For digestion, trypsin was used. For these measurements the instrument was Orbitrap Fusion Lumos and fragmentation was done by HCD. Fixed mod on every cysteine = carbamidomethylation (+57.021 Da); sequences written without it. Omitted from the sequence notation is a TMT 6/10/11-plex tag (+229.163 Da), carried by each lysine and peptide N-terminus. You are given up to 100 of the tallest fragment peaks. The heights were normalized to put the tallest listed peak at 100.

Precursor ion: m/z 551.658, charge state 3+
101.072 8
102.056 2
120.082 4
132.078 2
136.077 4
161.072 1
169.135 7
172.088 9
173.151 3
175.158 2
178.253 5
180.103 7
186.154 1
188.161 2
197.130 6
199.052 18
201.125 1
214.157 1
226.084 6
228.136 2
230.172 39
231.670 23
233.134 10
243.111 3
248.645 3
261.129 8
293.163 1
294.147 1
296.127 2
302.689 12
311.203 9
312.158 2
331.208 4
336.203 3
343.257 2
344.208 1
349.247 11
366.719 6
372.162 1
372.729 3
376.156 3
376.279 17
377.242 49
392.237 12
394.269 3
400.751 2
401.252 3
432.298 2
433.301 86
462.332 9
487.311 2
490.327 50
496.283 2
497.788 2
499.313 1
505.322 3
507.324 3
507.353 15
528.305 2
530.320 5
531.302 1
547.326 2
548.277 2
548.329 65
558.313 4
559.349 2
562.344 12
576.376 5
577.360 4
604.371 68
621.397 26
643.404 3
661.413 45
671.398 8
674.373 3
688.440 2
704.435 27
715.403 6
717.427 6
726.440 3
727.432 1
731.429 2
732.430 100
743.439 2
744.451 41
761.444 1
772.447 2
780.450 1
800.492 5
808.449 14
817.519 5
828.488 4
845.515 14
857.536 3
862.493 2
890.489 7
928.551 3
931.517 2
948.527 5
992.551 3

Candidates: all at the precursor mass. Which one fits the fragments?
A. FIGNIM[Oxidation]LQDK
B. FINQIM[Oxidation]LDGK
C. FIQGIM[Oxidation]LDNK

B - FINQIM[Oxidation]LDGK. Matched b and y ion counts: 5 for A, 12 for B and 3 for C.

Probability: 99%
What each peak is: y1 376.279 | y2 433.301 | y3 548.329 | y4 661.413 | y4^2+ 331.208 | y5 808.449 | b1 377.242 | b2 490.327 | b3 604.371 | b4 732.430 | b5 845.515 | b6 992.551 | y3-H2O 530.320 | y3-NH3 531.302 | y4-H2O 643.404 | y5-CH4SO 744.451 | y6-CH4SO 857.536 | b4-NH3 715.403 | b5-NH3 828.488 | b6-CH4SO 928.551 | a1 349.247 | a2 462.332 | a3 576.376 | a4 704.435 | a5 817.519 | int IN 228.136 | int IM[Oxidation]-CO 233.134 | int NQ 243.111 | int IM[Oxidation] 261.129 | int M[Oxidation]LD 376.156 | immonium Q 101.072 | immonium F 120.082 | tag ion 230.172